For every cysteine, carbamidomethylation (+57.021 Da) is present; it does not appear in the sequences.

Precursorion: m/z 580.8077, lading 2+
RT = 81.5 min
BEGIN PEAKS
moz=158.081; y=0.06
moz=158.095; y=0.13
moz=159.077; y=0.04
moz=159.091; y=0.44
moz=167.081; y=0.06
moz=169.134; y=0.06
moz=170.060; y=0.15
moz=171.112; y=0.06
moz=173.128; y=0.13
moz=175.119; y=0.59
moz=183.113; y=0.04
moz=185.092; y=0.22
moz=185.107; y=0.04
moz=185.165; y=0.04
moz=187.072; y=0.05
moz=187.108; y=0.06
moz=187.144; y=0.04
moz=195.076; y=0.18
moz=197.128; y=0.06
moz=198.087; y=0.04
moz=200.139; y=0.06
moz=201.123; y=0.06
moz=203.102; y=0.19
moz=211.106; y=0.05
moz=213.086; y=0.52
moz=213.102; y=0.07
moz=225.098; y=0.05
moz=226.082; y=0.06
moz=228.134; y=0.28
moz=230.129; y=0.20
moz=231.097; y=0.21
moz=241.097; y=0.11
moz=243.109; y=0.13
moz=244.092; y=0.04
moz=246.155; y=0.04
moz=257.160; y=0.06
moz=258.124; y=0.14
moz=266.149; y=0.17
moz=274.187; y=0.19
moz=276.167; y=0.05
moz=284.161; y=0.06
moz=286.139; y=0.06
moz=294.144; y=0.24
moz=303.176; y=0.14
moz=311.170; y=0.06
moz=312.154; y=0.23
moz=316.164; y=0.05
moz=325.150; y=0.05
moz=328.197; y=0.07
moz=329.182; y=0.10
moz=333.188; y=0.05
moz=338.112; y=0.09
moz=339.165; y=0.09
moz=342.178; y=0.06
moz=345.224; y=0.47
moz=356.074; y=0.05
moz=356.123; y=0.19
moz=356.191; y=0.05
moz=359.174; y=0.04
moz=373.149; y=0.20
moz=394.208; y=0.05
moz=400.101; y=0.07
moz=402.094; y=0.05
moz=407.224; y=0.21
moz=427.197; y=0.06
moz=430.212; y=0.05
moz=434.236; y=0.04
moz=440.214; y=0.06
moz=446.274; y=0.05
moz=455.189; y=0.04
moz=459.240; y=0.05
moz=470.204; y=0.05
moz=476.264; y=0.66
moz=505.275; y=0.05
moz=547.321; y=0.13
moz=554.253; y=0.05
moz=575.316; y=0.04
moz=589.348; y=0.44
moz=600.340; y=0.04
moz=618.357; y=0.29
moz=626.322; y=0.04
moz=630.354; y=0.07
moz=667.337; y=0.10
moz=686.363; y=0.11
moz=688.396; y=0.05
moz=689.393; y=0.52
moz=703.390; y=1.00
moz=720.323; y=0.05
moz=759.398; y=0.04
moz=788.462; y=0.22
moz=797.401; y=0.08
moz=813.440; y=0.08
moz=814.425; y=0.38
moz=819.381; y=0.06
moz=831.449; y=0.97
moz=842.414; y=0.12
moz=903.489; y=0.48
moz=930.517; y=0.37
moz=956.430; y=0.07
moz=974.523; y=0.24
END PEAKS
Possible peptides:
* WADVAATISAR - 99%
Mods: none
Formula: C51H81N15O16
Matched intensity: 26%
Backbone bonds with an ion: 10 of 10
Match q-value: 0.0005
From protein: DNA polymerase III, delta prime subunit, putative (SPO2741, Q5LPV8)
Species: Ruegeria pomeroyi
Fragment matches: {"175.119": "y1", "689.393": "y7", "903.489": "y9", "159.091": "immonium W", "618.357": "y6", "974.523": "y10", "788.462": "y8", "373.149": "b3", "230.129": "a2", "258.124": "b2", "158.095": "y1-NH3", "547.321": "y5", "286.139": "internal-ADV", "333.188": "y3", "316.164": "y3-NH3", "446.274": "y4", "246.155": "y2", "600.340": "y6-H2O"}
Probably co-isolated: ETVQNLMAVR, charge 2, m/z 580.81; its peaks: b2 231.097, y2 274.187, y3 345.224, y4 476.264, y5 589.348, y6 703.390, y7 831.449, y8 930.517

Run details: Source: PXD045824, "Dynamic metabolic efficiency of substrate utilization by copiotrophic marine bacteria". Species listed for the study: Alteromonas macleodii and Ruegeria pomeroyi DSS-3. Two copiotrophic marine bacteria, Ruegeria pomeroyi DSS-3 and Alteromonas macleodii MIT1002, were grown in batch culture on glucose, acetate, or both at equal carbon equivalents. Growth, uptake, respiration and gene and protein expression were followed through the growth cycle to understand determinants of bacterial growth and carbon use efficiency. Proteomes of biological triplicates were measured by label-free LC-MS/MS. Experimental condition: strain: DSS-3; material: cells; medium: acetate. Proteolysis was carried out with trypsin. Acquired on Orbitrap Fusion.